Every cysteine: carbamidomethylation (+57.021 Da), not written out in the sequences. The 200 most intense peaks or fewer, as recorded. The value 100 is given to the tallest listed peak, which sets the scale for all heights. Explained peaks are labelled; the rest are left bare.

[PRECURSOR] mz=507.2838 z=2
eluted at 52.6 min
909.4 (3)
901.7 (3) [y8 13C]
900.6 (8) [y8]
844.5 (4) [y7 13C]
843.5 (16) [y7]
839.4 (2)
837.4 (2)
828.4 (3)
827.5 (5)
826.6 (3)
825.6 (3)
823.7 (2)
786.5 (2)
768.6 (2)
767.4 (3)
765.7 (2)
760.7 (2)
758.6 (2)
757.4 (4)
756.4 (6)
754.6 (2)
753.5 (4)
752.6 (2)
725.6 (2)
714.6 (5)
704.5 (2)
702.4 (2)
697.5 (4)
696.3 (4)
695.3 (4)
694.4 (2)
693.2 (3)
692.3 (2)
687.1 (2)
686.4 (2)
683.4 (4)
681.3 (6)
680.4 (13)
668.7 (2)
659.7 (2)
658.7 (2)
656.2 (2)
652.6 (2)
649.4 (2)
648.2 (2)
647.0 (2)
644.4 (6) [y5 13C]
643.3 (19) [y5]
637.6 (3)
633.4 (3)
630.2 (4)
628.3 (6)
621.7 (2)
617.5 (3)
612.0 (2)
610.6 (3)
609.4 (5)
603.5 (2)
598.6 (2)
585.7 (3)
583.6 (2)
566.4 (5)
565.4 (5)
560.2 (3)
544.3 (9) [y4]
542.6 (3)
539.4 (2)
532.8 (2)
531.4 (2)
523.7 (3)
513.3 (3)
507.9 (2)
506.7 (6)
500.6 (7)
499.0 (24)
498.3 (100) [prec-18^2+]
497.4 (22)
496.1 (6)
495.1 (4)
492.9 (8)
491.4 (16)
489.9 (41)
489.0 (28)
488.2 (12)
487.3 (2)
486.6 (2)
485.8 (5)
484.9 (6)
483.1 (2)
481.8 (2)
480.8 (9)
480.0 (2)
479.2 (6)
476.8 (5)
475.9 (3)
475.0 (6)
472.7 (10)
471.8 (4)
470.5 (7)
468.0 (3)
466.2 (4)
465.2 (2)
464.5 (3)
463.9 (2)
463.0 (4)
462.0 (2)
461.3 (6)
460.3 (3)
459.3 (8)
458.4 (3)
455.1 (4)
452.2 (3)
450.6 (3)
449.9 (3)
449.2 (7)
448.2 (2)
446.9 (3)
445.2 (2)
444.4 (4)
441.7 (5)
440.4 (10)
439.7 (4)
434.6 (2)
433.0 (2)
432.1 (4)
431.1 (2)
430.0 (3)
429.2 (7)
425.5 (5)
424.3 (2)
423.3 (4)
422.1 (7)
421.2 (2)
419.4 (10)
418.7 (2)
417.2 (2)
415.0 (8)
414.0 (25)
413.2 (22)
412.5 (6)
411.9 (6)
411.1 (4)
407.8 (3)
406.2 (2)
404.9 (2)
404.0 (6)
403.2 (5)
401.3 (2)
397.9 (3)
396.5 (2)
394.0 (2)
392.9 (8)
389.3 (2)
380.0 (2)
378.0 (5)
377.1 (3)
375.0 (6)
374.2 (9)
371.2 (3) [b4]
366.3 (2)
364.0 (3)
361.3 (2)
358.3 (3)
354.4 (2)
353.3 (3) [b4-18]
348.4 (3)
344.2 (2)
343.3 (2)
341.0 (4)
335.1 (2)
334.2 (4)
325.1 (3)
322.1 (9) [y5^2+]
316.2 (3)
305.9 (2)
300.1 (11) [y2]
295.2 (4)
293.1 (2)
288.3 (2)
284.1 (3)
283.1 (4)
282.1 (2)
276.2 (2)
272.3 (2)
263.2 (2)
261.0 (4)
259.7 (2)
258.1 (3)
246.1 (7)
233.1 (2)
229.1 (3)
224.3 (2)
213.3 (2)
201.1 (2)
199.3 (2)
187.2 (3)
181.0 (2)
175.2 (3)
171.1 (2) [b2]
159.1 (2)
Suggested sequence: LGSLVDEFK(+6) [99%]
Modifications: a heavy SILAC label on K9
Error: -0.6 ppm
Explained intensity: 19%
Source protein: X-ray repair cross-complementing protein 6 (XRCC6, P12956)
Taxon: Homo sapiens
Residues whose order the peaks leave open: S3-L4, D6-E7, F8-K9

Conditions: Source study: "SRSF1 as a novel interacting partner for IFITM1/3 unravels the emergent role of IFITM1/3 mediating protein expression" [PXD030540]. The sample was prepared from Homo sapiens. Experimental condition: strain: SiHa; material: cell lysate streptavidin pull-down eluate; time: 24 h after transfection; extract: streptavidin affinity purification; silac mix: SBP-IFITM1 pull-down vs SBP-empty vector pull-down. The protease here was trypsin. The measurements used LTQ Orbitrap Elite as the mass spectrometer and CID for fragmentation. MS2 resolution: low (0.5 m/z tolerance).